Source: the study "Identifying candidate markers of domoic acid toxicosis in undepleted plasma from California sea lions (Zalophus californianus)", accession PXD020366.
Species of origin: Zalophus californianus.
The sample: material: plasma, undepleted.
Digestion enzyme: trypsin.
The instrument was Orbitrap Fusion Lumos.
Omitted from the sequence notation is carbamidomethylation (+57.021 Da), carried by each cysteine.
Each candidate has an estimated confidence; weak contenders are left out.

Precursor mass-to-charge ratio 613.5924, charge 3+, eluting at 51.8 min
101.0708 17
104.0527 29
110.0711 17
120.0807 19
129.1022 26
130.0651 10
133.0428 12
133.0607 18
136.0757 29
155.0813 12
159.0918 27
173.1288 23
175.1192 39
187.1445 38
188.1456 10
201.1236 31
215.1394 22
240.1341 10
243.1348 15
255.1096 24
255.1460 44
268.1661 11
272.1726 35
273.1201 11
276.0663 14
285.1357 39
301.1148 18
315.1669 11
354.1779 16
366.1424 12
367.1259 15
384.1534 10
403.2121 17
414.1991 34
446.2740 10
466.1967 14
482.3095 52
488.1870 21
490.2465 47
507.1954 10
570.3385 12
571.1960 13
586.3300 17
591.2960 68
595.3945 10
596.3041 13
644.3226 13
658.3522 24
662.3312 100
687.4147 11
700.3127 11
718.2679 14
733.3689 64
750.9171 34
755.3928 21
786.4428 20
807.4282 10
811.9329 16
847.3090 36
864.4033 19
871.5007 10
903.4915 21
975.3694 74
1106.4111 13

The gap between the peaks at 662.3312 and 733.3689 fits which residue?
The residue mass of alanine (A) is 71.0371, which matches the gap of 71.0377.

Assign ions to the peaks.
- y6, 662.3312
- b8, 975.3694
- y5, 591.2960
- y7, 733.3689
- y4, 490.2465
- y2-NH3, 255.1460
- int HF, 285.1357
- y1, 175.1192
- b7, 847.3090
- y2, 272.1726
- M immonium, 104.0527
- b8 2+, 488.1870
- y8, 864.4033
- F immonium, 120.0807
- H immonium, 110.0711
- y3, 403.2121
- Q immonium, 101.0708
- b2, 276.0663
- b6, 718.2679
- b5, 571.1960
- y6-H2O, 644.3226
- b9, 1106.4111
- C(cam) immonium, 133.0428

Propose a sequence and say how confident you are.
DCASHFEQMAATSMPR
P(correct): 99%

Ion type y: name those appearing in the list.
y1, y2, y3, y4, y5, y6, y7 and y8.

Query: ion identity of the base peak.
m/z 662.3312 is due to y6, that is, the last 6 residues (ATSMPR), charge 1+.

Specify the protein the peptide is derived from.
Sulfhydryl oxidase (QSOX1, A0A6J2ES96), residues 450 to 465.